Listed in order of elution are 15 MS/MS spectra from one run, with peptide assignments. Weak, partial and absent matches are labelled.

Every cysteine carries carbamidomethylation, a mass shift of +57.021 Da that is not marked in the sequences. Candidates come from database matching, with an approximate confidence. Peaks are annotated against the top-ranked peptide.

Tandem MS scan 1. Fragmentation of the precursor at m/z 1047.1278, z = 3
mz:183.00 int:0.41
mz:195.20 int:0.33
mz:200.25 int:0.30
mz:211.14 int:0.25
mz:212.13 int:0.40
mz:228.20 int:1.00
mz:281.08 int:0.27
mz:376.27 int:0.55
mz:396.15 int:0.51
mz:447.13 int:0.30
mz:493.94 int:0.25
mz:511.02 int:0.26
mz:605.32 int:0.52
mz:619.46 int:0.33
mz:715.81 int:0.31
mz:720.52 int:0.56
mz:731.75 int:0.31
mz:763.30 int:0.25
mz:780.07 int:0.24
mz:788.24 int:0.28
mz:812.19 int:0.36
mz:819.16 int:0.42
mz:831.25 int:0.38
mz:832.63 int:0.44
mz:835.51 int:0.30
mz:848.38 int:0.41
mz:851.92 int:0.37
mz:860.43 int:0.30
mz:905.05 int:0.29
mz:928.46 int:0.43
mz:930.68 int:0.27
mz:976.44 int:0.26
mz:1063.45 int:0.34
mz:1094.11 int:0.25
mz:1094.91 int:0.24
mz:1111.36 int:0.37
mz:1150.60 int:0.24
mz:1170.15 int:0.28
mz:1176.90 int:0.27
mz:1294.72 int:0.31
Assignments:
m/z 376.27: y3
m/z 447.13: y4
m/z 605.32: y6
m/z 720.52: y7
m/z 848.38: y8
m/z 976.44: y9
m/z 1063.45: y10
m/z 1150.60: y11
m/z 619.46: y12^2
m/z 228.20: b2
m/z 780.07: b15^2
m/z 211.14: b2-17
m/z 200.25: a2
Best match: LNNPNSNNSSSNNSNQDTSSSKQDGTANDK [90%]
Precursor mass error: +9.5 ppm
Precursor neutral mass: 3138.362 Da
Order not fixed by the main ion series: L1-N2, N3-N15, Q16-T18, G25-T26, N28-K30

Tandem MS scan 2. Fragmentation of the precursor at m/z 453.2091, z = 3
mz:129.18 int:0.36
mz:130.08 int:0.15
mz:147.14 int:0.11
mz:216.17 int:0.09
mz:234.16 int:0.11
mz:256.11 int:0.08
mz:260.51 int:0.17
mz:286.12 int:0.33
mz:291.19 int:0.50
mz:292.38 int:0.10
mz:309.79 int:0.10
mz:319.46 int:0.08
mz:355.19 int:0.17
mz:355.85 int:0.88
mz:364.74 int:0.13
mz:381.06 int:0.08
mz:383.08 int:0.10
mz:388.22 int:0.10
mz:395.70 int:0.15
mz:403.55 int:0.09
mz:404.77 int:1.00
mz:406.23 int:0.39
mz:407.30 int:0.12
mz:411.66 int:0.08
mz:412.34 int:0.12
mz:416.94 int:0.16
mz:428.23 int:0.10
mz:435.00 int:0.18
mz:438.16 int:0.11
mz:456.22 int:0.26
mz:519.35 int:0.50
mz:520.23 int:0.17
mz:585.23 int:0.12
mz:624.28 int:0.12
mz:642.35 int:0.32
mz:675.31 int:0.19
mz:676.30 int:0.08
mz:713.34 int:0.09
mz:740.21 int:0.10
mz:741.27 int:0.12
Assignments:
m/z 147.14: y1
m/z 234.16: y2
m/z 291.19: y3
m/z 406.23: y4
m/z 519.35: y5
m/z 309.79: y6^2
m/z 675.31: y7
m/z 286.12: b2
m/z 740.21: b6
m/z 216.17: y2-18
m/z 388.22: y4-18
m/z 355.19: b3-98
m/z 456.22: b4-98
m/z 585.23: b5-98
m/z 642.35: b6-98
m/z 129.18: a1 or y1-18
m/z 407.30: y4 isotope
m/z 520.23: y5 isotope
m/z 676.30: y7 isotope
Best match: RES[+79.9663]TEGVLDGSK [70%]; else REST[+79.9663]EGVLDGSK [25%]
Precursor neutral mass: 1356.605 Da

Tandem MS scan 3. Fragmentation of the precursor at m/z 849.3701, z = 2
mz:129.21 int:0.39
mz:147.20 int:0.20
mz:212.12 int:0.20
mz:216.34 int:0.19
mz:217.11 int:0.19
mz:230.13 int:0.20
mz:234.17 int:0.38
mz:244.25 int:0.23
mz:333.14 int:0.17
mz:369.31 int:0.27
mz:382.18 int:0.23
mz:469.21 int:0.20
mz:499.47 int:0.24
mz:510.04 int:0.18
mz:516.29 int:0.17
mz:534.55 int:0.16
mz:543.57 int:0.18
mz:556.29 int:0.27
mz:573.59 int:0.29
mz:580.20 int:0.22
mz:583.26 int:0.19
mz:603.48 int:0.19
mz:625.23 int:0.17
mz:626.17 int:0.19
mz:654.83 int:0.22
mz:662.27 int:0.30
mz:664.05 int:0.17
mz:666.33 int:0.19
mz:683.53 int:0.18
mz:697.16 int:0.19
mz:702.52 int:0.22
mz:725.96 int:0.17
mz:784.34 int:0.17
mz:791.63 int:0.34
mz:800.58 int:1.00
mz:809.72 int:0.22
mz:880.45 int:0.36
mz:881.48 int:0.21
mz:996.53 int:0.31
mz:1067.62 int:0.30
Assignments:
m/z 147.20: y1
m/z 244.25: y2
m/z 626.17: y6
m/z 697.16: y7
m/z 784.34: y8
m/z 996.53: y10
m/z 702.52: b6
m/z 129.21: y1-18
m/z 556.29: b5-18
m/z 800.58: precursor-98^2
Best match: FPNSQQPDSAGASS[+79.9663]PK [70%]; else FPNSQQPDSAGAS[+79.9663]SPK [20%]
Precursor neutral mass: 1696.726 Da

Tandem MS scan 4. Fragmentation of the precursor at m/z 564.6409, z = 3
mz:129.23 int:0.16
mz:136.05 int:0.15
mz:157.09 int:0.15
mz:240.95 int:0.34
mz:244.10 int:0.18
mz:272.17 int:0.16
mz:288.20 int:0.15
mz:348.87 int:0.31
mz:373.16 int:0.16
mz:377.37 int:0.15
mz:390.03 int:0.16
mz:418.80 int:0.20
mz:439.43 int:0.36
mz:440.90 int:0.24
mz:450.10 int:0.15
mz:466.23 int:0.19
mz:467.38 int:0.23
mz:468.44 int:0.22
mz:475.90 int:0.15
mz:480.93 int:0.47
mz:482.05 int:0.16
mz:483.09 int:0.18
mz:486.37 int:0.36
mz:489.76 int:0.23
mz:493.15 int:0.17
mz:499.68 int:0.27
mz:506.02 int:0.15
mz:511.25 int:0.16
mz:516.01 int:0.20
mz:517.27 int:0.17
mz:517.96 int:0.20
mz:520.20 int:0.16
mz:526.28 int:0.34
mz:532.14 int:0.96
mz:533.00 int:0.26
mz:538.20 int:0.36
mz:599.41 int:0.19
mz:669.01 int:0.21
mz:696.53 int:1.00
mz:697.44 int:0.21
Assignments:
m/z 272.17: y2
m/z 373.16: y3
m/z 486.37: y4
m/z 599.41: y5
m/z 696.53: y6
m/z 439.43: y7^2
m/z 450.10: b8-98^2
m/z 129.23: a1
m/z 157.09: y1-18 or b2^2
m/z 440.90: y8-98^2 or b11^3
m/z 489.76: y8^2 or b8-18^2
m/z 532.14: precursor-98^3
m/z 697.44: y6 isotope
Best match: RRSVTNTT[+79.9663]PLLTPR [85%]; else RRSVTNT[+79.9663]TPLLTPR [10%]
Precursor mass error: +7.6 ppm
Precursor neutral mass: 1690.901 Da
Order not fixed by the main ion series: R1-T7, P13-R14

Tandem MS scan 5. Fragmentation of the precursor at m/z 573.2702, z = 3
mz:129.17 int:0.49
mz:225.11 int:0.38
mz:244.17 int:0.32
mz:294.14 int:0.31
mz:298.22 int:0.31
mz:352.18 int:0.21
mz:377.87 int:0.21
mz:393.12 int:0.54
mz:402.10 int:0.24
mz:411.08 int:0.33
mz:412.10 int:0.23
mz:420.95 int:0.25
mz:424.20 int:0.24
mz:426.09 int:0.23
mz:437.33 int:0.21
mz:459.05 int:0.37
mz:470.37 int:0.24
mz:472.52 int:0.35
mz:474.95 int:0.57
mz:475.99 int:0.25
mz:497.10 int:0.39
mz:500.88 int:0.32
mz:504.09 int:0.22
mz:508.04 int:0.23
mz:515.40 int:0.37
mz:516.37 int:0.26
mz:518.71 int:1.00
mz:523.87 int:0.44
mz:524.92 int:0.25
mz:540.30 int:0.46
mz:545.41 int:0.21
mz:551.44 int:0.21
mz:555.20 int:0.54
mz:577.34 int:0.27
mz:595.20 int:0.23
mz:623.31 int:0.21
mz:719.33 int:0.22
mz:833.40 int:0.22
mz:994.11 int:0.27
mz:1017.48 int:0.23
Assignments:
m/z 244.17: y2
m/z 595.20: y5
m/z 298.22: y5^2
m/z 225.11: b2
m/z 411.08: b4
m/z 508.04: b5
m/z 623.31: b6
m/z 129.17: y1-18
m/z 577.34: y5-18
m/z 294.14: b3-18
m/z 393.12: b4-18
m/z 833.40: b8-17
m/z 540.30: precursor-98^3
Best match: SHSVPDLNTATPS[+79.9663]SPK [50%]; else SHSVPDLNTAT[+79.9663]PSSPK [40%]; else SHSVPDLNTATPSS[+79.9663]PK [5%]
Precursor neutral mass: 1716.789 Da

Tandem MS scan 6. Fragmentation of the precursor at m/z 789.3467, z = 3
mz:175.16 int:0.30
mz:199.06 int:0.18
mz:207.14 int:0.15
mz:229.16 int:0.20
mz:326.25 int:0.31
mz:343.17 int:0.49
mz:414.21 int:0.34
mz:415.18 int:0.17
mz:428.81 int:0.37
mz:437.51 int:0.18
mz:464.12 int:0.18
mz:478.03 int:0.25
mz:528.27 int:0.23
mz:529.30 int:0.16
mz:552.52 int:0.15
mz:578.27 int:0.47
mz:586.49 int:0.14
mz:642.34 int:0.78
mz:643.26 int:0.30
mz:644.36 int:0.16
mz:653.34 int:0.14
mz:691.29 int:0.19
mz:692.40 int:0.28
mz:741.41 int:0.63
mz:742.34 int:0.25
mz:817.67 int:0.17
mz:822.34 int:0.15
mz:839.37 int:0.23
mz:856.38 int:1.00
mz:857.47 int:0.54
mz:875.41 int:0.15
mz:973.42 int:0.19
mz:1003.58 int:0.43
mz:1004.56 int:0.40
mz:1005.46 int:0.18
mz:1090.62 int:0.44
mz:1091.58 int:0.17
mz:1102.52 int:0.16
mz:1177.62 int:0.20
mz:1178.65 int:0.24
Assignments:
m/z 175.16: y1
m/z 343.17: y3
m/z 414.21: y4
m/z 528.27: y5
m/z 642.34: y6
m/z 741.41: y7
m/z 856.38: y8
m/z 1003.58: y9
m/z 1090.62: y10
m/z 1177.62: y11
m/z 973.42: b8
m/z 1102.52: b9
m/z 229.16: y2-17
m/z 839.37: y8-17
m/z 578.27: b5-98
m/z 875.41: b8-98
m/z 586.49: b10-18^2
m/z 643.26: y6 isotope
m/z 742.34: y7 isotope
m/z 857.47: y8 isotope
m/z 1091.58: y10 isotope
Best match: NEQHS[+79.9663]PTVESSSFDVNNAPAR [98%]
Precursor mass error: +8.9 ppm
Precursor neutral mass: 2365.018 Da
Order not fixed by the main ion series: N1-V8, P19-A20

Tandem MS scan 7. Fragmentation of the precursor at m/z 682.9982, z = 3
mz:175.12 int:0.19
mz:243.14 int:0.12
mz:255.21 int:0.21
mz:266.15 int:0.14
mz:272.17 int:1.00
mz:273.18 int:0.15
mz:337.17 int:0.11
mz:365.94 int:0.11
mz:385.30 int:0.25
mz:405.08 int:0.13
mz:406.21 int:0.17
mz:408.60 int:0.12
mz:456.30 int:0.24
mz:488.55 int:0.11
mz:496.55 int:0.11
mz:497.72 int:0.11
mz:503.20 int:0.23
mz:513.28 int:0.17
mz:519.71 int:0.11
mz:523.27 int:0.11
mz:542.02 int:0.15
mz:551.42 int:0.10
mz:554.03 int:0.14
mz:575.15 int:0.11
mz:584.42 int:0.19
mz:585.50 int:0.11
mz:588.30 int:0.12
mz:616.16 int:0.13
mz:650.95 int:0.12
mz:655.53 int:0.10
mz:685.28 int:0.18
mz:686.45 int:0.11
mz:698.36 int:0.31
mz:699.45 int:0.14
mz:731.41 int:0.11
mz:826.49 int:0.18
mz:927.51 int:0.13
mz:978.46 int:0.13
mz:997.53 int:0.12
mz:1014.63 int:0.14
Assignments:
m/z 175.12: y1
m/z 272.17: y2
m/z 385.30: y3
m/z 456.30: y4
m/z 584.42: y5
m/z 698.36: y6
m/z 826.49: y7
m/z 927.51: y8
m/z 1014.63: y9
m/z 731.41: b6
m/z 997.53: y9-17
m/z 337.17: b3-17
m/z 503.20: b4-18
m/z 699.45: y6 isotope
Best match: QPQS[+79.9663]PLSSQSTQNQAIPR [90%]
Precursor mass error: +9.6 ppm
Precursor neutral mass: 2045.973 Da
Order not fixed by the main ion series: Q1-L6, S7-Q9

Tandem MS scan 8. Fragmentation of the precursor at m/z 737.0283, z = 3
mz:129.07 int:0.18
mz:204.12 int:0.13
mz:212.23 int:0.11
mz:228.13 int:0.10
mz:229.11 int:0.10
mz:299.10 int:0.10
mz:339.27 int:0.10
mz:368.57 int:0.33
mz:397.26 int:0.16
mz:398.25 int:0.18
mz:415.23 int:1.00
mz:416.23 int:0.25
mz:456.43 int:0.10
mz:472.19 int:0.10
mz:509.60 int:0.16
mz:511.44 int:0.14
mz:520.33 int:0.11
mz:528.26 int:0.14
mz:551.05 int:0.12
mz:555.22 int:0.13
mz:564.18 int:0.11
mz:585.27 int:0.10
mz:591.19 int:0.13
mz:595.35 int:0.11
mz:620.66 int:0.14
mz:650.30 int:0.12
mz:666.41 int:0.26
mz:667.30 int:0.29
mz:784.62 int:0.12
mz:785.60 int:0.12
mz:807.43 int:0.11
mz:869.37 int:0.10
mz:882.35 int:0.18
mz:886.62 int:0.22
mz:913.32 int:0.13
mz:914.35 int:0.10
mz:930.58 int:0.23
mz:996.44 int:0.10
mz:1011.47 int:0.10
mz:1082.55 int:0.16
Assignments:
m/z 204.12: y2
m/z 415.23: y4
m/z 528.26: y5
m/z 930.58: y9
m/z 551.05: y11^2
m/z 882.35: b8
m/z 129.07: y1-18
m/z 397.26: y4-18
m/z 398.25: b4-18 or y4-17
m/z 555.22: b10^2 or a5
m/z 591.19: b11^2 or b12-98^2
m/z 1011.47: b10-98 or y10-18
m/z 1082.55: b11-98 or y11-18
Best match: TKEGS[+79.9663]VEAINAVNNSSLPNGK [50%]; else T[+79.9663]KEGSVEAINAVNNSSLPNGK [40%]
Precursor neutral mass: 2208.063 Da

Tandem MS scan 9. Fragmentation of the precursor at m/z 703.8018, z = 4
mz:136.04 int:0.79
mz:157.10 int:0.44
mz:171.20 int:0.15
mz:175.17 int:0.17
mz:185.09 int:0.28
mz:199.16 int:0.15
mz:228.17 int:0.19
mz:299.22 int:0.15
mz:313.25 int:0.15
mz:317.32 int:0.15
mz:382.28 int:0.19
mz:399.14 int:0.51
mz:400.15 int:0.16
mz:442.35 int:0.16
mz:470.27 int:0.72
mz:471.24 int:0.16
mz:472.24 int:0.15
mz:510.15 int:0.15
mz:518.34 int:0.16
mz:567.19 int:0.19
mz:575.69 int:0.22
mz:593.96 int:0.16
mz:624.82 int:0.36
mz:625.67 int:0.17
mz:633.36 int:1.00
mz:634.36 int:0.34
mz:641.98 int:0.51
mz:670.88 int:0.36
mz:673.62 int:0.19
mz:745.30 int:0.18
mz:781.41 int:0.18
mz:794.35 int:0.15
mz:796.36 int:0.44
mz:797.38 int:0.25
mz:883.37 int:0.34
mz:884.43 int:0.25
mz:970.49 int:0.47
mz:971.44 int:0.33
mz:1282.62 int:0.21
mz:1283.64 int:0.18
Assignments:
m/z 175.17: y1
m/z 399.14: y3
m/z 470.27: y4
m/z 633.36: y5
m/z 317.32: y5^2
m/z 796.36: y6
m/z 883.37: y7
m/z 442.35: y7^2
m/z 970.49: y8
m/z 1282.62: y12
m/z 185.09: b2
m/z 382.28: y3-17
m/z 157.10: a2 or y1-18
m/z 641.98: y12^2 or b13-18^2
m/z 136.04: immonium Y
m/z 400.15: y3 isotope
m/z 471.24: y4 isotope
m/z 634.36: y5 isotope
m/z 797.38: y6 isotope
m/z 884.43: y7 isotope
m/z 971.44: y8 isotope
m/z 1283.64: y12 isotope
Best match: LAPTNS[+79.9663]GGS[+79.9663]GGKLDDPSGASSYYASHR [40%]; else LAPT[+79.9663]NSGGS[+79.9663]GGKLDDPSGASSYYASHR [25%]; else LAPT[+79.9663]NS[+79.9663]GGSGGKLDDPSGASSYYASHR [20%]
Precursor neutral mass: 2811.178 Da

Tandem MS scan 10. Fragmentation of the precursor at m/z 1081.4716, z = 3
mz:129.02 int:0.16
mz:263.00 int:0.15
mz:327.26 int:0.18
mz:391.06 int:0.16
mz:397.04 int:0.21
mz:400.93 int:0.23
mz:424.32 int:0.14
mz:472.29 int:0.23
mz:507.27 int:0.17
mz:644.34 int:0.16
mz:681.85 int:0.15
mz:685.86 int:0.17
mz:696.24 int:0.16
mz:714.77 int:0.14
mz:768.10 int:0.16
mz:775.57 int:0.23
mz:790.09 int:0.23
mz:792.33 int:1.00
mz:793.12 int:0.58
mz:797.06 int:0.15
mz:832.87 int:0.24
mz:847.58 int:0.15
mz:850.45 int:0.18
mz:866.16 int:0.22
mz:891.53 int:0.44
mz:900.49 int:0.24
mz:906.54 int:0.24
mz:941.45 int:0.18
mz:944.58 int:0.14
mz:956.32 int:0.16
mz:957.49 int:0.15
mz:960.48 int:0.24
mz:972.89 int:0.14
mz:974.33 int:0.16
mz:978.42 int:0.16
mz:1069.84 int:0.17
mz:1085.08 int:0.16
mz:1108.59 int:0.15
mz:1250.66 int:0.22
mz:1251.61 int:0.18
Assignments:
m/z 507.27: y5
m/z 792.33: y8
m/z 397.04: y8^2
m/z 891.53: y9
m/z 978.42: y10
m/z 1250.66: y13
m/z 960.48: y10-18
m/z 1085.08: y21-18^2
m/z 400.93: b8-98^2
m/z 1251.61: y13 isotope
Best match: TGS[+79.9663]PHLPQGTMDAEQTNM[+15.9949]GTNSVPTSSASSR [30%]; else T[+79.9663]GSPHLPQGTMDAEQTNM[+15.9949]GTNSVPTSSASSR [15%]
Precursor neutral mass: 3241.393 Da

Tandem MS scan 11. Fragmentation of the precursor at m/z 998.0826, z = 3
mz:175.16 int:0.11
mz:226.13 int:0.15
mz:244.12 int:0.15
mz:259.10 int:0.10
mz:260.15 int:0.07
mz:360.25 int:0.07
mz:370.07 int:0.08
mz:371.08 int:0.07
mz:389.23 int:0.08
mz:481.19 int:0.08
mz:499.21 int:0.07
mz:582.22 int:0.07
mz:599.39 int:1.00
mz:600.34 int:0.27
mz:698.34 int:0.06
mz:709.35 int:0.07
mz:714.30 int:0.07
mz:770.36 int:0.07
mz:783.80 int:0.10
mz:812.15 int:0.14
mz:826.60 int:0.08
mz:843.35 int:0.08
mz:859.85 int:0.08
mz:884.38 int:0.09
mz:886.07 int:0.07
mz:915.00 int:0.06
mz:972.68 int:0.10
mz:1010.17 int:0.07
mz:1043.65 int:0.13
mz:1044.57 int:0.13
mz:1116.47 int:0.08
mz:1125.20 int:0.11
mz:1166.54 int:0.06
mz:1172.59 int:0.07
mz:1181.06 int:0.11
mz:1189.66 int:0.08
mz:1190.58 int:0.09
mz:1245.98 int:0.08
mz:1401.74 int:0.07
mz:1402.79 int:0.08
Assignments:
m/z 175.16: y1
m/z 389.23: y3
m/z 599.39: y5
m/z 714.30: y6
m/z 843.35: y7
m/z 972.68: y8
m/z 1043.65: y9
m/z 1172.59: y10
m/z 1401.74: y12
m/z 770.36: y13^2
m/z 259.10: b3
m/z 1245.98: b22^2
m/z 1125.20: y20-98^2
m/z 1189.66: y21-98^2
m/z 370.07: b4-18
m/z 499.21: b5-18
m/z 360.25: a4
m/z 600.34: y5 isotope
m/z 1402.79: y12 isotope
Best match: SGNEEES[+79.9663]GNEQVNHNDEAEEDPLLTR [85%]; else S[+79.9663]GNEEESGNEQVNHNDEAEEDPLLTR [15%]
Precursor mass error: +8.6 ppm
Precursor neutral mass: 2991.226 Da
Order not fixed by the main ion series: S1-N3, E4-N13, N15-D16, L24-T25

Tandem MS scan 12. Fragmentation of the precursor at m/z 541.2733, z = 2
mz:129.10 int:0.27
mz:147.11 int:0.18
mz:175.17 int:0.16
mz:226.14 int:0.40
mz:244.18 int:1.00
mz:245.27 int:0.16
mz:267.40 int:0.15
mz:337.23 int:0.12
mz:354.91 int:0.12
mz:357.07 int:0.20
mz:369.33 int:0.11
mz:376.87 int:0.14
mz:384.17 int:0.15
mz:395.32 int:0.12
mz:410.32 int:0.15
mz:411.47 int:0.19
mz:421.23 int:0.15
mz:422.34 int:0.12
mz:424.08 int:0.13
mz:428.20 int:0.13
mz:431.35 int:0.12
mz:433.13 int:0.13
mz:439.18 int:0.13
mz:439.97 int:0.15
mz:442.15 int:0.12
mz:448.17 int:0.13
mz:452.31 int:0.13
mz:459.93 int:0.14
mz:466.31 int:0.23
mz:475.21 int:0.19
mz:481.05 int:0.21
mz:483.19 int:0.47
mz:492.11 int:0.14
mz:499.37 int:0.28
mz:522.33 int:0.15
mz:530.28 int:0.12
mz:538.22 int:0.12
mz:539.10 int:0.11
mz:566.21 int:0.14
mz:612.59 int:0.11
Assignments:
m/z 244.18: y2
m/z 428.20: y4
m/z 499.37: y5
m/z 175.17: b2
m/z 129.10: y1-18
m/z 226.14: y2-18
m/z 410.32: y4-18
m/z 566.21: b5-17
m/z 442.15: a4
m/z 147.11: y1 or a2
Best match: SST[+79.9663]NLAALPK [55%]; else S[+79.9663]STNLAALPK [20%]; else SS[+79.9663]TNLAALPK [20%]
Precursor neutral mass: 1080.532 Da

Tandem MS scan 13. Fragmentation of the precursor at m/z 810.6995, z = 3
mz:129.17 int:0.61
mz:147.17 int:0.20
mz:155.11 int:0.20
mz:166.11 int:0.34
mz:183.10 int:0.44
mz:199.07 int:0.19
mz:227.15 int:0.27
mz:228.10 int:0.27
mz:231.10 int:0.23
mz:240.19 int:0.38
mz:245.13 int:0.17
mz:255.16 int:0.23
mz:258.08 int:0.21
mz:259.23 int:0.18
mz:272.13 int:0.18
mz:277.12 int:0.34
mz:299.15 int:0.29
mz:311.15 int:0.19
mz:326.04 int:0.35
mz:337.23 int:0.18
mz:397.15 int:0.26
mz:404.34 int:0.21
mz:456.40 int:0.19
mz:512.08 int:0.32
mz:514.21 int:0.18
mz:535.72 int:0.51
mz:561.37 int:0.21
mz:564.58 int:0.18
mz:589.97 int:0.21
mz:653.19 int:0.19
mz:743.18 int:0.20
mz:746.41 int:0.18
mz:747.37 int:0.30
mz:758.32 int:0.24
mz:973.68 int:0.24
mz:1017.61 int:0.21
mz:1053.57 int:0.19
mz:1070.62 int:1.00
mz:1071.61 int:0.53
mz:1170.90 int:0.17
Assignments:
m/z 272.13: y2
m/z 514.21: y4
m/z 743.18: y6
m/z 973.68: y8
m/z 1070.62: y9
m/z 535.72: y9^2
m/z 589.97: y15^3
m/z 1017.61: y18^2
m/z 326.04: b3
m/z 397.15: b4
m/z 228.10: b3-98
m/z 299.15: b4-98
m/z 255.16: y2-17 or b6-98^2
m/z 1071.61: y9 isotope
Best match: TS[+79.9663]GAPIGSFDEAFPTENDNKPR [55%]; else T[+79.9663]SGAPIGSFDEAFPTENDNKPR [30%]
Precursor neutral mass: 2429.077 Da

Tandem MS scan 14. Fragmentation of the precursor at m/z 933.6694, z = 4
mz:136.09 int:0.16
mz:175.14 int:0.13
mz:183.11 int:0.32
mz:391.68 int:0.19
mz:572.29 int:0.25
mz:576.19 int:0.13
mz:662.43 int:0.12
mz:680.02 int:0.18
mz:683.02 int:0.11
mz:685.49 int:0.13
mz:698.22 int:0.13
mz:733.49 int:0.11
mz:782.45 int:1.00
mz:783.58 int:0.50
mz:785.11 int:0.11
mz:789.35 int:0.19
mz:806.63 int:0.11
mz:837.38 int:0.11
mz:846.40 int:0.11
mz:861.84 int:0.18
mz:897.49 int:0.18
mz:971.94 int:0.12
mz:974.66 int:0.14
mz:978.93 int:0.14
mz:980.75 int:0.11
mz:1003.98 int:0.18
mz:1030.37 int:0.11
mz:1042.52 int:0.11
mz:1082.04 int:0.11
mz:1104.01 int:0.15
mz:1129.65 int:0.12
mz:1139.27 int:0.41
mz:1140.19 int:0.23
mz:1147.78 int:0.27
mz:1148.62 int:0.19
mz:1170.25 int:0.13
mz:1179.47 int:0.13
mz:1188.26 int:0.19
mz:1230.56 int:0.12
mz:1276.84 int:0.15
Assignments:
m/z 175.14: y1
m/z 572.29: y5
m/z 685.49: y6
m/z 782.45: y7
m/z 391.68: y7^2
m/z 897.49: y8
m/z 1030.37: y19^2
m/z 837.38: b14^2
m/z 1188.26: b21^2
m/z 1042.52: y9-18
m/z 1230.56: b11-98
m/z 1139.27: b21-98^2
m/z 136.09: immonium Y
m/z 783.58: y7 isotope
Best match: S[+79.9663]REAQSEESEDEESGSKENGEPLSYDPLGNLIR [30%]; else SREAQS[+79.9663]EESEDEESGSKENGEPLSYDPLGNLIR [25%]; else SREAQSEES[+79.9663]EDEESGSKENGEPLSYDPLGNLIR [25%]; else SREAQSEESEDEES[+79.9663]GSKENGEPLSYDPLGNLIR [5%]
Precursor neutral mass: 3730.648 Da

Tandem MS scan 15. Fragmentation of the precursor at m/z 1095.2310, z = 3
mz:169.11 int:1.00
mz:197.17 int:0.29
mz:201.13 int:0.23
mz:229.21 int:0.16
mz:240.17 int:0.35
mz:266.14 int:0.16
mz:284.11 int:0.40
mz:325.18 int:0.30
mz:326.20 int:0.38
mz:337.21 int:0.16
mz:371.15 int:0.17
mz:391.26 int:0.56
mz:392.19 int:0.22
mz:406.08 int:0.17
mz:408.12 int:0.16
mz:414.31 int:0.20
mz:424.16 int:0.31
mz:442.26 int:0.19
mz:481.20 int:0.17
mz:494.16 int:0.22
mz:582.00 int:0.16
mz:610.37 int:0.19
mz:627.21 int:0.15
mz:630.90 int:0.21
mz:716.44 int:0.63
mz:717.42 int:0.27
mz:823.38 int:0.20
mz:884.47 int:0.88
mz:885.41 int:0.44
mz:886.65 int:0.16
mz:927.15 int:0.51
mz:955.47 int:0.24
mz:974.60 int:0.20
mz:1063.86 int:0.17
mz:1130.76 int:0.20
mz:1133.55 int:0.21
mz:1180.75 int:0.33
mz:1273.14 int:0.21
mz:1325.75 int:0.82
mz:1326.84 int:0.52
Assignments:
m/z 391.26: y3
m/z 716.44: y6
m/z 884.47: y8
m/z 955.47: y9
m/z 1325.75: y13
m/z 229.21: b2
m/z 823.38: b8-17
m/z 201.13: a2
m/z 717.42: y6 isotope
m/z 885.41: y8 isotope
m/z 1326.84: y13 isotope
Best match: DLEPVKTGGTT[+79.9663]VPAAPVSSAPVSSAPAPLDPFK [35%]; else DLEPVKTGGT[+79.9663]TVPAAPVSSAPVSSAPAPLDPFK [20%]; else DLEPVKT[+79.9663]GGTTVPAAPVSSAPVSSAPAPLDPFK [10%]; else DLEPVKTGGTTVPAAPVSS[+79.9663]APVSSAPAPLDPFK [10%]
Precursor neutral mass: 3282.671 Da

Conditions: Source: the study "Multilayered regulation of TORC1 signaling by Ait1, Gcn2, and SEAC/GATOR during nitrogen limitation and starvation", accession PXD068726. Source organism: Saccharomyces cerevisiae. Enzyme used for proteolysis: trypsin. Measured on Orbitrap Fusion Lumos. MS2 resolution: low (0.5 m/z tolerance).